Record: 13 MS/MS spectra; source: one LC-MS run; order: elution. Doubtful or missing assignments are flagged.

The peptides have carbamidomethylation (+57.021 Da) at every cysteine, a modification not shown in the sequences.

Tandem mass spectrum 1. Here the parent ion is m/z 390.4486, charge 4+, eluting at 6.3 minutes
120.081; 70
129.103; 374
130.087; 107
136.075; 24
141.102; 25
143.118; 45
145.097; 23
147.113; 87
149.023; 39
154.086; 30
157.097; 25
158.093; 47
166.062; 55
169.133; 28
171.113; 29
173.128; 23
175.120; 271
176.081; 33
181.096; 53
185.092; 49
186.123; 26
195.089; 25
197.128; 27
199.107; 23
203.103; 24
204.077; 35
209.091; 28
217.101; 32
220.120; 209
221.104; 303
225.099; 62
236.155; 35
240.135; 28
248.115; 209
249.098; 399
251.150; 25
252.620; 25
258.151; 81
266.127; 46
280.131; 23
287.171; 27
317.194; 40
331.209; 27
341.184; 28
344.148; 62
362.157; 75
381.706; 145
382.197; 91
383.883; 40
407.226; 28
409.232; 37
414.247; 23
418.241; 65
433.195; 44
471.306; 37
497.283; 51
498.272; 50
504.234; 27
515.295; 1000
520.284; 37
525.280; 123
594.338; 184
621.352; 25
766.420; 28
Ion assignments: no ion series assigned
Putative peptide: not identified

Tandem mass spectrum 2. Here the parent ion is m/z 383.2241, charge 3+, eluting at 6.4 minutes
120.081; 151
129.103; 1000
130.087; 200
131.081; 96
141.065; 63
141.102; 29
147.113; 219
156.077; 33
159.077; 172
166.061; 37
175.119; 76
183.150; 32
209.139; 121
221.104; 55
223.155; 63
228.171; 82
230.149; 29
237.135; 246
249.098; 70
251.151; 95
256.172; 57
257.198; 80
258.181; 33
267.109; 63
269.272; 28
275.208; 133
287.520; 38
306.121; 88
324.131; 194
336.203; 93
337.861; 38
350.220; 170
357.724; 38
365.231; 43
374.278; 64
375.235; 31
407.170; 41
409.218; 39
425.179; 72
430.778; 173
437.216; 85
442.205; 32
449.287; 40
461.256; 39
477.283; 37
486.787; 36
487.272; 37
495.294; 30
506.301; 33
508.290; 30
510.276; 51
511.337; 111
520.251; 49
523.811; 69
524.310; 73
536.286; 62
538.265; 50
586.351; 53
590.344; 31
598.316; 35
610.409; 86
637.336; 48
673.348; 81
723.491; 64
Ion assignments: 147.113 y1; 275.208 y2; 374.278 y3; 511.337 y4; 256.172 y4 2+; 610.409 y5; 723.491 y6; 430.778 y7 2+; 287.520 y7 3+; 523.811 y9 2+; 159.077 b2; 425.179 b4; 538.265 b5; 637.336 b6; 129.103 y1-H2O; 130.087 y1-NH3; 257.198 y2-H2O; 258.181 y2-NH3; 486.787 y8-NH3 2+; 141.065 b2-H2O; 407.170 b4-H2O; 520.251 b5-H2O; 131.081 a2; 306.121 int GEH-H2O; 324.131 int GEH; 336.203 int VHV; 350.220 int HLV; 365.231 int HVK; 437.216 int GEHL; 449.287 int LVHV; 524.310 y9 2+ isotope
Putative peptide: TGEHLVHVKK (near certain, 99%)

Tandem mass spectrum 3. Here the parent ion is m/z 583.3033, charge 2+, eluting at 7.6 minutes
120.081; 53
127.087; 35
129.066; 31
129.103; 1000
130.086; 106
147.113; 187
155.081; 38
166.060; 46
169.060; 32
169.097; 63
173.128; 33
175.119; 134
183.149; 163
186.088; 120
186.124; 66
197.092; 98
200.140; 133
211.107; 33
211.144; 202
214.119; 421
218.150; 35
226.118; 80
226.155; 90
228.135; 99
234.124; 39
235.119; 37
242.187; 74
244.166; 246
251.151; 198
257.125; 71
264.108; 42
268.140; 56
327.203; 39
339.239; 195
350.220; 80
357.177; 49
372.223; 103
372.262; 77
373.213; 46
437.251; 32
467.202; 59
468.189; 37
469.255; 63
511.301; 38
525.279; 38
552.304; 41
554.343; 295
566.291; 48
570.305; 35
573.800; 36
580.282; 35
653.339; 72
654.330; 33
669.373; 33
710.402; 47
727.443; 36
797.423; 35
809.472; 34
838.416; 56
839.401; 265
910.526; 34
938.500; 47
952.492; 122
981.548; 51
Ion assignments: 147.113 y1; 372.223 y3; 653.339 y6; 839.401 y8; 952.492 y9; 214.119 b2; 327.203 b3; 129.103 y1-H2O; 130.086 y1-NH3; 197.092 b2-NH3; 186.124 a2; 357.177 int IGQ[Deamidated]G
Putative peptide: VNIGQ[Deamidated]GSHPQK (very likely, 90%)

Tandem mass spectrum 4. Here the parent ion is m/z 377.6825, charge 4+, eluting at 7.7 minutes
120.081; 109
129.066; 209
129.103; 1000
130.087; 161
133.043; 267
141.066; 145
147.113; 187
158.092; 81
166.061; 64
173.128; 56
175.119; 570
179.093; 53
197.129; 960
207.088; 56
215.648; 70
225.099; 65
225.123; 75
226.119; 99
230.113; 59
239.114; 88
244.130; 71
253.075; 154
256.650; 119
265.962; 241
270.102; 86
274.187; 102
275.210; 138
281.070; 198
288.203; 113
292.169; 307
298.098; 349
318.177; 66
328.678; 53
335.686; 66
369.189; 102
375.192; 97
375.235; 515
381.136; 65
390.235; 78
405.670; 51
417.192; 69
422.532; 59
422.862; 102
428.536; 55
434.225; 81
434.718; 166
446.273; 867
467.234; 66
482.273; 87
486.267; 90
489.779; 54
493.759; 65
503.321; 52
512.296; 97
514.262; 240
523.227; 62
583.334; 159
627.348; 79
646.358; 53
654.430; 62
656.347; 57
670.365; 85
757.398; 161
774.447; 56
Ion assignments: no ion series assigned
Putative peptide: no confident match

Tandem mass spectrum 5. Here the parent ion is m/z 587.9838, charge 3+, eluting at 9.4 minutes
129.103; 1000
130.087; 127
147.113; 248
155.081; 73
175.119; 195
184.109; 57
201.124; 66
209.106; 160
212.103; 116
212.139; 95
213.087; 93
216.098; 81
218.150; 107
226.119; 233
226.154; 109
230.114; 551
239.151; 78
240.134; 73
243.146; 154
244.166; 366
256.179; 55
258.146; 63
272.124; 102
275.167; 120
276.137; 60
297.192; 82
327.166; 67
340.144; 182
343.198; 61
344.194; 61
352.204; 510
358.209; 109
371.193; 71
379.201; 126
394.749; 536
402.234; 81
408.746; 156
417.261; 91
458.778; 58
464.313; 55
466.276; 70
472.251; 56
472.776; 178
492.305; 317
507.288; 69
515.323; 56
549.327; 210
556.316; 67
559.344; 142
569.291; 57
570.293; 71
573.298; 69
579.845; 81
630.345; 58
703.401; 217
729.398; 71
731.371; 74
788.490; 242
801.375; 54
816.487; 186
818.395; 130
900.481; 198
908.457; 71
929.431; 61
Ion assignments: 230.114 y2; 358.209 y3; 472.251 y4; 573.298 y5; 731.371 y7; 818.395 y8; 256.179 b2; 492.305 b4; 549.327 b5; 275.167 b5 2+; 703.401 b7; 352.204 b7 2+; 816.487 b8; 408.746 b8 2+; 472.776 b9 2+; 212.103 y2-H2O; 213.087 y2-NH3; 801.375 y8-NH3; 929.431 y9-NH3; 239.151 b2-NH3; 343.198 b7-H2O 2+; 507.288 b10-H2O 2+; 464.313 a4; 788.490 a8; 344.194 int TNK
Putative peptide: VRVHGPGIQSGTTNKPN (near certain, 99%)

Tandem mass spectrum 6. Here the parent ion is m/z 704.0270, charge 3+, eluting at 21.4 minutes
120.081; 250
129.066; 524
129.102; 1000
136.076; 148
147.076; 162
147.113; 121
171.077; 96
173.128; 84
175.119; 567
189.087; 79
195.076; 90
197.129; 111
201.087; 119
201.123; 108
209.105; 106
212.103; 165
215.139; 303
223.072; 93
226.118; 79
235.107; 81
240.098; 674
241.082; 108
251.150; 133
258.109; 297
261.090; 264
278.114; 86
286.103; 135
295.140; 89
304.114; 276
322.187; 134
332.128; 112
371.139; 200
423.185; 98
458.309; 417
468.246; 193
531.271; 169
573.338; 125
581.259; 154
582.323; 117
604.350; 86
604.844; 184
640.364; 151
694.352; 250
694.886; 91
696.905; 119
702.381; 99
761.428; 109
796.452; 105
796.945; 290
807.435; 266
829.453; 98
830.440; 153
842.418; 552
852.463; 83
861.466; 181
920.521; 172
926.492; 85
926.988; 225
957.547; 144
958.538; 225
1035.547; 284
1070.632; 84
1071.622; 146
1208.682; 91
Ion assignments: 175.119 y1; 458.309 y4; 573.338 y5; 702.381 y6; 830.440 y7; 958.538 y8; 1071.622 y9; 1208.682 y10; 604.844 y10 2+; 640.364 y11 2+; 696.905 y12 2+; 761.428 y13 2+; 796.945 y14 2+; 861.466 y15 2+; 926.988 y16 2+; 258.109 b2; 852.463 y15-H2O 2+; 240.098 b2-H2O; 241.082 b2-NH3; 371.139 b3-H2O; 322.187 int IAH; 332.128 int MEA
Putative peptide: EQMEAEIAHLKQEN[Deamidated]GILR (near certain, 99%)

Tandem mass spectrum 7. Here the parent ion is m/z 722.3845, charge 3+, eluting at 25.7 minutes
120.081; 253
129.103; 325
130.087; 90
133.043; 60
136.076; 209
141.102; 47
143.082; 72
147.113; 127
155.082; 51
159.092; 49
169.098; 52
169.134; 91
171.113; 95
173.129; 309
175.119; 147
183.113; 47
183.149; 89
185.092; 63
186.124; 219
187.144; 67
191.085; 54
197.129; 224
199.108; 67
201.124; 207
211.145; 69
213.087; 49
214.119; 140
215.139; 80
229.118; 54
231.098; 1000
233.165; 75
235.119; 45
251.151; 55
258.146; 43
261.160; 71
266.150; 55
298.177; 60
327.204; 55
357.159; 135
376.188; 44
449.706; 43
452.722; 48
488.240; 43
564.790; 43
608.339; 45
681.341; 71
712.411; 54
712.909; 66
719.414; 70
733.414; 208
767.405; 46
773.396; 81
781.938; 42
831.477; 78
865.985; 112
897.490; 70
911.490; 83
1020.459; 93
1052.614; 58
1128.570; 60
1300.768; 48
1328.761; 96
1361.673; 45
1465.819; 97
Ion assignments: 231.098 y2; 1052.614 b9; 608.339 b10 2+; 1328.761 b11; 1465.819 b12; 733.414 b12 2+; 781.938 b13 2+; 831.477 b14 2+; 911.490 b15 2+; 213.087 y2-H2O; 1300.768 a11; 357.159 int PVC; 133.043 immonium C(cam); 136.076 immonium Y
Putative peptide: LKRPIELSDYIHPVCLPD (very likely, 90%)

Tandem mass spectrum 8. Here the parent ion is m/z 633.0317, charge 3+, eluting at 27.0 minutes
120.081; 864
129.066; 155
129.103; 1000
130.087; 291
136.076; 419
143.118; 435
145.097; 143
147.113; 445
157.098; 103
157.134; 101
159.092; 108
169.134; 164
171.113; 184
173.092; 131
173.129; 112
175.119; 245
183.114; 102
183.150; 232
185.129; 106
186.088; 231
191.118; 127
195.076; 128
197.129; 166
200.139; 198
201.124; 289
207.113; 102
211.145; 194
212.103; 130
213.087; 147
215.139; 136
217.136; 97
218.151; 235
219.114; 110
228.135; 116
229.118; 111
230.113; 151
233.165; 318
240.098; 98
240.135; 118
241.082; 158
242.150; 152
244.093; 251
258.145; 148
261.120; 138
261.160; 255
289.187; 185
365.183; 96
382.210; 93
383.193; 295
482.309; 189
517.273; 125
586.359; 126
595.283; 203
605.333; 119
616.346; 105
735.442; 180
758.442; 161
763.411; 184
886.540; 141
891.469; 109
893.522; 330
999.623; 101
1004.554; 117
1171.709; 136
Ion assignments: 147.113 y1; 218.151 y2; 289.187 y3; 145.097 y3 2+; 758.442 y7; 886.540 y8; 999.623 y9; 1171.709 y11; 586.359 y11 2+; 735.442 y14 2+; 129.103 y1-H2O; 130.087 y1-NH3; 200.139 y2-H2O; 201.124 y2-NH3; 240.098 b2-H2O; 241.082 b2-NH3; 595.283 b6-H2O; 230.113 a2; 242.150 int GIA
Putative peptide: QEGIANITALKDQLLAAK (very likely, 90%)

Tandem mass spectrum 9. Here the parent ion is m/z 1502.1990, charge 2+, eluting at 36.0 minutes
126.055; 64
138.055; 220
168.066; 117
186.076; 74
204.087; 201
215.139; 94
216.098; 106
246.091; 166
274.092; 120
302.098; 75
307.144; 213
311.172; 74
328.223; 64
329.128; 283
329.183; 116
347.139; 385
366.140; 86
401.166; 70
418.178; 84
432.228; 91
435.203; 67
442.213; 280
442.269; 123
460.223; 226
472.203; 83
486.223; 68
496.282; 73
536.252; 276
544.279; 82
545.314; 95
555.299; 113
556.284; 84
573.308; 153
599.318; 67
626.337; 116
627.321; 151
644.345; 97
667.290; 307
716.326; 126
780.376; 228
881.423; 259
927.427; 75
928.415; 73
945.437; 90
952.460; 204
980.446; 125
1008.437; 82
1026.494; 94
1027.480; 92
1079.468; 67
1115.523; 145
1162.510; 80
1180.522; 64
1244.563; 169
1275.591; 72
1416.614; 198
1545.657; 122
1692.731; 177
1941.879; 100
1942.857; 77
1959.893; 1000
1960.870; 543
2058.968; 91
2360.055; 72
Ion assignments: 307.144 y2; 435.203 y3; 536.252 y4; 667.290 y5; 780.376 y6; 881.423 y7; 952.460 y8; 1115.523 y9; 1244.563 y10; 1416.614 y12; 1545.657 y13; 1692.731 y14; 1959.893 y17; 980.446 y17 2+; 2058.968 y18; 2360.055 y21; 1180.522 y21 2+; 246.091 b2; 347.139 b3; 460.223 b4; 573.308 b5; 644.345 b6; 945.437 b9; 418.178 y3-NH3; 1941.879 y17-H2O; 1942.857 y17-NH3; 329.128 b3-H2O; 442.213 b4-H2O; 555.299 b5-H2O; 556.284 b5-NH3; 626.337 b6-H2O; 627.321 b6-NH3; 927.427 b9-H2O; 928.415 b9-NH3; 1026.494 b10-H2O; 1027.480 b10-NH3; 432.228 a4; 545.314 a5; 215.139 int TL; 216.098 int NT; 302.098 int N[Deamidated]GE; 311.172 int NTL-H2O; 328.223 int TLL; 329.183 int NTL; 401.166 int N[Deamidated]GEV; 442.269 int NTLL; 544.279 int PGLFE
Putative peptide: MNTLLAN[Deamidated]GEVPGLFEGDEYATLMTQCK (very likely, 90%)

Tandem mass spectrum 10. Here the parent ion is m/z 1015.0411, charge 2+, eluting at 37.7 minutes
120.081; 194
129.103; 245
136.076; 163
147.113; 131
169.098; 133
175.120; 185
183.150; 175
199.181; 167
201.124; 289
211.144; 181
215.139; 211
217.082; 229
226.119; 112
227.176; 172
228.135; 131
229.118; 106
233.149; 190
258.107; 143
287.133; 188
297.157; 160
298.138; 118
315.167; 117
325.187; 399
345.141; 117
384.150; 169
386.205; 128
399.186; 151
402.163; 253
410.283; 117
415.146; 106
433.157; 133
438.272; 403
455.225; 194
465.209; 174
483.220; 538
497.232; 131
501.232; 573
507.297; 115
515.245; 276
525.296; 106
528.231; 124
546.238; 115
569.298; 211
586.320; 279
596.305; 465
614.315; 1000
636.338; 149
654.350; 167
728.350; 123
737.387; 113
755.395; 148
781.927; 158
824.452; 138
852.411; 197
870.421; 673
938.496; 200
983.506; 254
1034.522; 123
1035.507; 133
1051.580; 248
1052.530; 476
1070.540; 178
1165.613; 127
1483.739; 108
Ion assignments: 233.149 y2; 315.167 b4; 386.205 b5; 501.232 b6; 614.315 b7; 824.452 b9; 938.496 b10; 1051.580 b11; 1483.739 b15; 215.139 y2-H2O; 226.119 b3-H2O; 297.157 b4-H2O; 483.220 b6-H2O; 596.305 b7-H2O; 129.103 a2; 586.320 a7; 258.107 int AAD; 287.133 int GSAA; 325.187 int PIN; 345.141 int SAAD; 433.157 int SETD; 438.272 int IPIN; 654.350 int PINISE
Putative peptide: VGSAADIPINISETDLSLLT (very likely, 90%)

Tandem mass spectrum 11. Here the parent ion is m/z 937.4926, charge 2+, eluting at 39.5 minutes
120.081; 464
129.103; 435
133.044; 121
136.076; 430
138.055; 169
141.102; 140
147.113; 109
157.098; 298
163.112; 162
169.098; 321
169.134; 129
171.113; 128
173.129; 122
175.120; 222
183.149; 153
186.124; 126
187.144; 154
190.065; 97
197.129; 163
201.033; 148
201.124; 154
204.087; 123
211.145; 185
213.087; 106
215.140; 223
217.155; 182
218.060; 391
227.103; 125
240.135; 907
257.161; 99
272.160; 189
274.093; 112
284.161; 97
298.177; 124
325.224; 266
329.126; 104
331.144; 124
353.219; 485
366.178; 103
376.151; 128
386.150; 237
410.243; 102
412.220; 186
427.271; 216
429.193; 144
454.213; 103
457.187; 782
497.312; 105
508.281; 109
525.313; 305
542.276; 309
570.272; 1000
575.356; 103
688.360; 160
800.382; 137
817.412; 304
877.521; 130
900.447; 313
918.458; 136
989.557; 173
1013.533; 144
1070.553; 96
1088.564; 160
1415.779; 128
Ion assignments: 217.155 y2; 218.060 b2; 386.150 b4; 457.187 b5; 570.272 b6; 190.065 a2; 429.193 a5; 542.276 a6; 240.135 int PAA; 272.160 int TLG; 298.177 int PLS; 329.126 int CPA; 353.219 int PAAL; 412.220 int PLSN; 133.044 immonium C(cam); 136.076 immonium Y
Putative peptide: GCPAALPLSNLYETLGVV (toss-up, 60%)

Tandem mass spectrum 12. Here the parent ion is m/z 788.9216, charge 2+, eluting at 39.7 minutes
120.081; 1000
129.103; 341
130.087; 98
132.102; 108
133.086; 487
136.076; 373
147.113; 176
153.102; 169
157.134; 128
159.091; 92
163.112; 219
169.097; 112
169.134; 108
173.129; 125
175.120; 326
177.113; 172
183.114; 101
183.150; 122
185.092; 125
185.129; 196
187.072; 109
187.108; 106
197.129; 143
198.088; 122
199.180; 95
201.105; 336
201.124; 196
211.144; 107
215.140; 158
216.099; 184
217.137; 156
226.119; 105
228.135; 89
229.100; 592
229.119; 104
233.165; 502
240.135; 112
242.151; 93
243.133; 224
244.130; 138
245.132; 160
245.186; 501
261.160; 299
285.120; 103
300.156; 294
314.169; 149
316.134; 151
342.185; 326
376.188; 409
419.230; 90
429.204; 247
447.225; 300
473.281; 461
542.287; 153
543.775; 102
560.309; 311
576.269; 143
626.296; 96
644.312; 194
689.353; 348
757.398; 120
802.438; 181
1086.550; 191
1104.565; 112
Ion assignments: 132.102 y1; 245.186 y2; 473.281 y4; 261.160 b2; 376.188 b3; 447.225 b4; 560.309 b5; 689.353 b6; 802.438 b7; 1104.565 b10; 757.398 y7-H2O; 1086.550 b10-H2O; 233.165 a2; 419.230 a4; 300.156 int LDA; 316.134 int SPM; 342.185 int PML; 120.081 immonium F
Putative peptide: FLDALELSQSPMLL (near certain, 99%)

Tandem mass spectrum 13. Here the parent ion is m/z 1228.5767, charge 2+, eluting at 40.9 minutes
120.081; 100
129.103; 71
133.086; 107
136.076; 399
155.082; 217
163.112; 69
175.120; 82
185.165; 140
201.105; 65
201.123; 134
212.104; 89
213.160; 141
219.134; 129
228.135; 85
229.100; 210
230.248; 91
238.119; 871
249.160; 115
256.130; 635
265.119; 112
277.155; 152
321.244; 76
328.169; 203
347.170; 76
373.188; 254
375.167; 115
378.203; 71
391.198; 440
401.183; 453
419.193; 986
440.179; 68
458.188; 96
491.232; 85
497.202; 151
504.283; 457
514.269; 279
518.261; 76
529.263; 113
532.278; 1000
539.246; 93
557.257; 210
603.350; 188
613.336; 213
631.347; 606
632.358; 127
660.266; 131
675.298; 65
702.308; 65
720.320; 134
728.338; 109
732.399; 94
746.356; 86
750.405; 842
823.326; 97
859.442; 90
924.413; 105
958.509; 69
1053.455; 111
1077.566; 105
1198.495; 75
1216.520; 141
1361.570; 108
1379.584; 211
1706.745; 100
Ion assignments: 219.134 y2; 750.405 y7; 1077.566 y10; 458.188 b5; 557.257 b6; 720.320 b7; 924.413 b9; 1053.455 b10; 1216.520 b11; 1379.584 b12; 1706.745 b15; 732.399 y7-H2O; 440.179 b5-H2O; 539.246 b6-H2O; 702.308 b7-H2O; 1361.570 b12-H2O; 201.123 a2; 529.263 a6; 238.119 int PGT-H2O; 256.130 int PGT; 328.169 int PMV; 378.203 int TYI; 419.193 int PGTY; 491.232 int YPMV; 497.202 int YGFE; 532.278 int PGTYI; 631.347 int PGTYIV; 120.081 immonium F; 136.076 immonium Y
Putative peptide: DLGDGVYGFEYYPMVPGTYIVT (very likely, 90%)

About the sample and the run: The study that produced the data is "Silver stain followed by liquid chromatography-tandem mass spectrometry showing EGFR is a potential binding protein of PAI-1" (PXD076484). Species: Homo sapiens. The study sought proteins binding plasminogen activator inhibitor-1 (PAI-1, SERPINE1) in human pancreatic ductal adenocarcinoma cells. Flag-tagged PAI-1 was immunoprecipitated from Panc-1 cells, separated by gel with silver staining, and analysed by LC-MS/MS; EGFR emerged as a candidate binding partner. Conditions of this sample: strain: Panc-1; material: pancreatic ductal adenocarcinoma cells; treatment: pull-down with bait Flag-PAI-1; extract: anti-Flag immunoprecipitate. Protein digestion was performed with trypsin. Peptides were fragmented with HCD and the spectra were recorded on Q Exactive Plus.